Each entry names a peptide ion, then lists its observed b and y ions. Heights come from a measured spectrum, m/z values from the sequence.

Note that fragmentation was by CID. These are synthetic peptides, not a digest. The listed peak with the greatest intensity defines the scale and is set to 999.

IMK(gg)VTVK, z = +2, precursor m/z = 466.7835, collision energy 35
147.113 70 y1
245.132 330 b2
246.181 60 y2
293.673 10 b4(2+)
344.197 10 b5(2+)
344.721 40 y5(2+)
347.229 60 y3
393.731 30 b6(2+)
410.241 759 y6(2+)
446.297 170 y4
487.270 80 b3
586.338 60 b4
687.386 240 b5
688.435 999 y5
786.454 110 b6
819.476 110 y6

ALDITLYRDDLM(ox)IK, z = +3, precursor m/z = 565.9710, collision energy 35
185.128 30 b2
300.155 30 b3
413.239 20 b4
453.739 10 y7(2+)
473.771 10 b8(2+)
514.287 10 b5
535.271 50 y8(2+)
591.813 50 y9(2+)
642.337 110 y10(2+)
698.879 110 y11(2+)
750.370 10 y6
756.392 999 y12(2+)
812.934 20 y13(2+)

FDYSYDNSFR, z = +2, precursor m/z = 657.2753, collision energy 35
263.103 310 b2
322.187 90 y2
401.180 20 y6(2+)
409.219 150 y3
426.166 240 b3
513.198 200 b4
523.262 270 y4
526.228 699 y8(2+)
583.741 30 y9(2+)
638.289 699 y5
676.261 100 b5
791.288 110 b6
801.353 909 y6
888.385 999 y7
905.331 40 b7
992.363 30 b8
1051.448 719 y8
1139.432 20 b9
1166.475 70 y9

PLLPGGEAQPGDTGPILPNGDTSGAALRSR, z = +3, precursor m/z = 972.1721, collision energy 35
324.228 20 b3
459.759 30 y9(2+)
651.331 70 y13(2+)
707.873 20 y14(2+)
812.942 10 y16(2+)
841.453 20 y17(2+)
863.462 40 b9
891.977 70 y18(2+)
918.512 20 y9
1026.527 280 y21(2+)
1090.560 30 y11
1126.075 70 y23(2+)
1132.563 20 b12
1219.107 30 y25(2+)
1247.618 50 y26(2+)
1296.144 999 y27(2+)
1352.686 60 y28(2+)
1782.946 20 y18

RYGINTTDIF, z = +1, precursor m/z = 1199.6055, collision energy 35
604.320 10 b5
806.416 30 b7
823.420 30 y7
921.442 999 b8
1034.526 60 b9

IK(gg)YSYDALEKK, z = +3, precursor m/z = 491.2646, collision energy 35
147.113 60 y1
259.171 100 y4(2+)
275.208 549 y2
294.689 759 y5(2+)
303.666 10 b4(2+)
352.203 210 y6(2+)
356.229 200 b2
385.198 10 b5(2+)
404.250 330 y3
433.735 130 y7(2+)
442.711 220 b6(2+)
477.251 150 y8(2+)
478.230 110 b7(2+)
517.334 529 y4
519.293 100 b3
534.772 100 b8(2+)
558.782 999 y9(2+)
588.372 569 y5
599.293 160 b9(2+)
606.325 200 b4
663.340 30 b10(2+)
679.851 969 y10(2+)
703.398 430 y6
769.388 170 b5
866.462 90 y7
884.415 330 b6
953.494 30 y8
955.452 260 b7
1068.536 30 b8
1116.557 20 y9
1197.579 30 b9

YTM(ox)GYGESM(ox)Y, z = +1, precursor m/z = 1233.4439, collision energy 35
412.154 12 b3
416.149 132 y3
469.175 72 b4
545.191 24 y4
602.213 397 y5
632.238 289 b5
689.260 132 b6
765.276 373 y6
818.303 734 b7
822.297 999 y7
905.335 963 b8
969.333 975 y8
1052.370 867 b9
1070.380 156 y9

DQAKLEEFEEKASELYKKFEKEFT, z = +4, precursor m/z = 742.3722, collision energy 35
244.093 87 b2
267.134 43 y2
278.658 65 b5(2+)
315.130 65 b3
443.225 22 b4
464.742 130 y7(2+)
524.271 65 y4
528.790 43 y8(2+)
556.309 65 b5
583.314 65 y14(3+)
610.278 65 b10(2+)
626.328 174 y15(3+)
653.314 65 y5
666.864 152 y10(2+)
669.342 109 y16(3+)
680.337 109 b17(3+)
685.352 130 b6
709.844 999 b12(2+)
718.365 500 y17(3+)
723.035 369 b18(3+)
731.385 43 y11(2+)
753.360 43 b13(2+)
761.379 130 y18(3+)
772.058 65 b19(3+)
774.901 109 y12(2+)
800.383 239 y6
804.393 130 y19(3+)
810.419 413 y13(2+)
814.394 261 b7
815.072 261 b20(3+)
817.881 130 b14(2+)
842.088 304 y20(3+)
857.771 239 b21(3+)
874.423 261 b15(2+)
884.786 282 y21(3+)
900.785 348 b22(3+)
908.465 413 y22(3+)
928.477 239 y7
938.988 130 y15(2+)
949.808 65 b23(3+)
951.152 43 y23(3+)
955.955 87 b16(2+)
961.463 65 b8
1003.509 109 y16(2+)
1020.002 174 b17(2+)
1056.572 43 y8
1077.044 65 y17(2+)
1090.505 87 b9
1141.565 43 y18(2+)
1206.086 43 y19(2+)
1219.636 87 y9
1262.628 43 y20(2+)

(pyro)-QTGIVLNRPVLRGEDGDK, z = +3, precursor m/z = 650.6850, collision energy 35
319.161 120 y3
383.193 70 b4
434.188 20 y4
482.261 40 b5
543.283 30 y10(2+)
620.252 10 y6
678.355 70 y12(2+)
694.412 10 b13(2+)
734.897 200 y13(2+)
758.933 120 b14(2+)
776.353 50 y7
784.431 290 y14(2+)
816.447 999 b15(2+)
844.958 60 b16(2+)
865.489 30 b8
869.484 10 y16(2+)
902.471 829 b17(2+)

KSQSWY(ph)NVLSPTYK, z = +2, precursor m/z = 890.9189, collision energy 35
310.176 140 y2
344.193 90 b3
411.224 100 y3
431.225 50 b4
487.692 20 b7(2+)
508.277 969 y4
537.226 20 b8(2+)
593.768 20 b9(2+)
595.309 999 y5
617.304 50 b5
637.284 30 b10(2+)
675.810 50 y10(2+)
685.811 20 b11(2+)
708.393 410 y6
719.326 30 y11(2+)
736.334 20 b12(2+)
783.355 110 y12(2+)
807.461 180 y7
817.866 180 b13(2+)
826.871 180 y13(2+)
860.334 180 b6
921.504 190 y8
974.377 80 b7
1073.445 270 b8
1164.534 330 y9
1186.529 789 b9
1273.561 719 b10
1350.613 260 y10
1370.614 20 b11
1437.645 440 y11
1471.662 60 b12
1565.704 20 y12
1634.725 130 b13
1652.736 180 y13

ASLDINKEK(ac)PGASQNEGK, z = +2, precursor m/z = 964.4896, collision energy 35
387.187 10 b4
447.220 10 y4
500.271 30 b5
575.278 20 y5
614.314 10 b6
657.836 10 y12(2+)
662.310 90 y6
714.857 30 y13(2+)
733.348 20 y7
741.383 10 b14(2+)
742.409 40 b7
771.400 130 y14(2+)
790.369 40 y8
828.913 40 y15(2+)
862.926 20 b16(2+)
871.452 130 b8
885.455 30 y16(2+)
887.422 999 y9
891.437 20 b17(2+)
928.971 30 y17(2+)
1041.557 559 b9
1057.527 210 y10
1138.610 20 b10
1186.570 110 y11
1195.632 10 b11
1266.669 80 b12
1314.665 50 y12
1353.701 20 b13
1428.708 90 y13
1481.759 30 b14
1595.802 20 b15
1724.845 30 b16

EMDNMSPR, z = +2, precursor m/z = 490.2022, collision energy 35
175.119 40 y1
261.090 140 b2
272.172 529 y2
359.204 999 y3
360.161 220 y6(2+)
376.117 30 b3
425.681 20 y7(2+)
604.287 240 y5
621.201 60 b5
708.233 120 b6
719.314 320 y6
805.286 20 b7
850.355 20 y7